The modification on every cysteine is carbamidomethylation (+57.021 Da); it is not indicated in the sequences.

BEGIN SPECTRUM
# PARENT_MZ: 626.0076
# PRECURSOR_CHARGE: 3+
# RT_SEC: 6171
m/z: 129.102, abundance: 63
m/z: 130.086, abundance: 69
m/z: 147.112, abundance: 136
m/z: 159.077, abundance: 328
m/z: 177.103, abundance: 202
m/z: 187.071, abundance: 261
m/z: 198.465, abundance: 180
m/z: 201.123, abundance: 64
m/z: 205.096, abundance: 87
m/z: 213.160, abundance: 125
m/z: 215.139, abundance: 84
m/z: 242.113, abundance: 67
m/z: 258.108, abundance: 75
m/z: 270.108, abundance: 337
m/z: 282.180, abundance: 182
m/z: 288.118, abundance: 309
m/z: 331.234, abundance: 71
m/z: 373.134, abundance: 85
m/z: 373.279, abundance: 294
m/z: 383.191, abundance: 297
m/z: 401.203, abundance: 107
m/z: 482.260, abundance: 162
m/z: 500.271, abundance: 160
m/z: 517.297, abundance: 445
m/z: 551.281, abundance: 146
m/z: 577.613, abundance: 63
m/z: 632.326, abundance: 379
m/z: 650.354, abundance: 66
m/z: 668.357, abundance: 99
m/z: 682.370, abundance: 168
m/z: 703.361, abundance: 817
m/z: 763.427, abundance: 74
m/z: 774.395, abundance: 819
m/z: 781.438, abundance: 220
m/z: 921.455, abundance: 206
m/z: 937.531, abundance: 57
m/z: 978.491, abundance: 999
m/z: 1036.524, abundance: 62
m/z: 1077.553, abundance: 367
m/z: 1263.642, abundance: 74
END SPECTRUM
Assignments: y1 at 147.112; y3 at 331.234; y5 at 517.297; y6 at 632.326; y7 at 703.361; y8 at 774.395; y9 at 921.455; y10 at 978.491; y11 at 1077.553; y13 at 1263.642; b2 at 187.071; b3 at 288.118; b4 at 401.203; b5 at 500.271; y1-H2O at 129.102; y1-NH3 at 130.086; b3-H2O at 270.108; b4-H2O at 383.191; b5-H2O at 482.260; b7-H2O at 682.370; b8-H2O at 781.438; b10-H2O at 937.531; a2 at 159.077; GF-CO internal at 177.103; LS internal at 201.123; GF internal at 205.096; IV internal at 213.160; TI internal at 215.139; AAD internal at 258.108; ADGE internal at 373.134
First choice: DATIVLSVVGFAADGEALK, confident, 99%
Modified residues: none
Chemical formula: C84H138N20O28
Theoretical neutral mass: 1874.9989 Da
Cleavages seen: 14 of 18
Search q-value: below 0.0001
From protein: Proteasome subunit beta type-6 (SMACR_04232, A0A8S8ZPC5)
Position in protein: 88-106
Precursor neutral mass: 1875.001 Da
Stretches of unproven order: D1-A2, S7-V8, G15-E16, A17-L18

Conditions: The sample under study is from Sordaria macrospora. Recorded for this sample: strain: R19027 (wild type); genotype: wild type; genome: PRJNA391581; material: mycelium; time: 7 days; medium: BMM liquid medium; method: trypsin digestion, pH 8. The digest was prepared with trypsin.